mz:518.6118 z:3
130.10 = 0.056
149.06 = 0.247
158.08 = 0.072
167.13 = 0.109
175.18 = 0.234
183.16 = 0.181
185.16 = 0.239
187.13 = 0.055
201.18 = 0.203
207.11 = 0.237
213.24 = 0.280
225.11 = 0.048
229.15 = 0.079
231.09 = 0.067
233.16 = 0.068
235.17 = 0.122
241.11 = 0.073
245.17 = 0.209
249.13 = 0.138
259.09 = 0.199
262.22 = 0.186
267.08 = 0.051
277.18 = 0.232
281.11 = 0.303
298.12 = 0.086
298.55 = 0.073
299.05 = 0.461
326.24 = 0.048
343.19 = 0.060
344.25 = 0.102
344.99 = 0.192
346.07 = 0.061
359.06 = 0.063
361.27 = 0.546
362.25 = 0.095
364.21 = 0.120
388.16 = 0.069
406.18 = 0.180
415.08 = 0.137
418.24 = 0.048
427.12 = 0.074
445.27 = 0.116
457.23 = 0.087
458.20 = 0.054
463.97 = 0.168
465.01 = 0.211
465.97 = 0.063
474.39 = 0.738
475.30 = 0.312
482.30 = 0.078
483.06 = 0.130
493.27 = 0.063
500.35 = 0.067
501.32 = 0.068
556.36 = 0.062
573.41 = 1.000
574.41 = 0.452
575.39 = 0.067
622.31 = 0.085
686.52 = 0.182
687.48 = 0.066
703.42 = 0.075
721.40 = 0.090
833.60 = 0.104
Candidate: EVSFEEFIVLVSR, high
Chemical formula: C72H112N16O22 | Precursor error: -0.1 ppm | Backbone bonds with an ion: 8 of 12 | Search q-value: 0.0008 | Neutral mass: 1552.814 Da | Residues whose order the peaks leave open: E1-V2, S3-E6
Fragment matches:
130.10 = 0.056 [unknown]
149.06 = 0.247 [unknown]
158.08 = 0.072 [unknown]
167.13 = 0.109 [unknown]
175.18 = 0.234 [y1]
183.16 = 0.181 [unknown]
185.16 = 0.239 [unknown]
187.13 = 0.055 [unknown]
201.18 = 0.203 [a2]
207.11 = 0.237 [unknown]
213.24 = 0.280 [unknown]
225.11 = 0.048 [unknown]
229.15 = 0.079 [b2]
231.09 = 0.067 [unknown]
233.16 = 0.068 [unknown]
235.17 = 0.122 [unknown]
241.11 = 0.073 [unknown]
245.17 = 0.209 [y2-17]
249.13 = 0.138 [unknown]
259.09 = 0.199 [unknown]
262.22 = 0.186 [y2]
267.08 = 0.051 [unknown]
277.18 = 0.232 [unknown]
281.11 = 0.303 [unknown]
298.12 = 0.086 [b3-18]
298.55 = 0.073 [unknown]
299.05 = 0.461 [unknown]
326.24 = 0.048 [unknown]
343.19 = 0.060 [unknown]
344.25 = 0.102 [unknown]
344.99 = 0.192 [unknown]
346.07 = 0.061 [unknown]
359.06 = 0.063 [unknown]
361.27 = 0.546 [y3]
362.25 = 0.095 [y3 isotope]
364.21 = 0.120 [unknown]
388.16 = 0.069 [unknown]
406.18 = 0.180 [unknown]
415.08 = 0.137 [unknown]
418.24 = 0.048 [unknown]
427.12 = 0.074 [unknown]
445.27 = 0.116 [b4-18]
457.23 = 0.087 [unknown]
458.20 = 0.054 [unknown]
463.97 = 0.168 [unknown]
465.01 = 0.211 [unknown]
465.97 = 0.063 [unknown]
474.39 = 0.738 [y4]
475.30 = 0.312 [y4 isotope]
482.30 = 0.078 [unknown]
483.06 = 0.130 [unknown]
493.27 = 0.063 [unknown]
500.35 = 0.067 [unknown]
501.32 = 0.068 [unknown]
556.36 = 0.062 [y5-17]
573.41 = 1.000 [y5]
574.41 = 0.452 [y5 isotope]
575.39 = 0.067 [unknown]
622.31 = 0.085 [unknown]
686.52 = 0.182 [y6]
687.48 = 0.066 [y6 isotope]
703.42 = 0.075 [unknown]
721.40 = 0.090 [b6]
833.60 = 0.104 [y7]

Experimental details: The proteins were cleaved with trypsin. Fragment ions were generated by HCD. Fragments were measured at unit resolution, so match them within 0.5 m/z.